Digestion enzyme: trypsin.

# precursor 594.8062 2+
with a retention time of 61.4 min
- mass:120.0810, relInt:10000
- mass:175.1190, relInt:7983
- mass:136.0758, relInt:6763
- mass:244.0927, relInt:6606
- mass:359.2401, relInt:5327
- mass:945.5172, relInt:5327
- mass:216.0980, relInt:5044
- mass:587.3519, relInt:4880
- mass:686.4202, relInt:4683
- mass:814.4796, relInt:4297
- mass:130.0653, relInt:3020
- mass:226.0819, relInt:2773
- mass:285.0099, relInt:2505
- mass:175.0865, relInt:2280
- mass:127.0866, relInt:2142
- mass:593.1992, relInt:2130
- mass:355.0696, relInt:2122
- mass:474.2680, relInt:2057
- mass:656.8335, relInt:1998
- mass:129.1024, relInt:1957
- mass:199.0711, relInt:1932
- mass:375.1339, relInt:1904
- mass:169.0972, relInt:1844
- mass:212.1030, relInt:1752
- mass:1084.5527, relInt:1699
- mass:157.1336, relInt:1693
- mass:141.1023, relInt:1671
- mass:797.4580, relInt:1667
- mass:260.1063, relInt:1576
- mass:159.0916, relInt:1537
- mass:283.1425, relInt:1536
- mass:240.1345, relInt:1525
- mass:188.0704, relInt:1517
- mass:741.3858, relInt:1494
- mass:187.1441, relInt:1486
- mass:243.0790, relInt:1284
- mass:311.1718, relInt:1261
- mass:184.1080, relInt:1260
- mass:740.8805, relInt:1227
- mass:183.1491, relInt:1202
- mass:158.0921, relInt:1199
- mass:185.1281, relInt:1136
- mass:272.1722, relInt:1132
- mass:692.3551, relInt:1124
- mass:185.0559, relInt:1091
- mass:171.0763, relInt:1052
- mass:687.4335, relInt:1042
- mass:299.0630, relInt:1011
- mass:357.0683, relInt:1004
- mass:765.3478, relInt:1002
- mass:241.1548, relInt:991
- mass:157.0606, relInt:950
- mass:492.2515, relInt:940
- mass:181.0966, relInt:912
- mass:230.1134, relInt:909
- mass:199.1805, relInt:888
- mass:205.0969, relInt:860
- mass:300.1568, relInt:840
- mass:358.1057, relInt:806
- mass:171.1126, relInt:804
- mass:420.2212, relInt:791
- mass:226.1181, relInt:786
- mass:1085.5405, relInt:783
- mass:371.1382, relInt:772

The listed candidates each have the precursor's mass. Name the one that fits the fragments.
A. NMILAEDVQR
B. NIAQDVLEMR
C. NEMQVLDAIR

C, peptide NEMQVLDAIR.

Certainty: 99%
Ions assigned:
175.1190: y1
244.0927: b2
359.2401: y3
945.5172: y8
216.0980: a2
587.3519: y5
686.4202: y6
814.4796: y7
226.0819: b2-H2O
474.2680: y4
375.1339: b3
797.4580: y7-NH3
158.0921: y1-NH3
300.1568: int LDA
358.1057: b3-NH3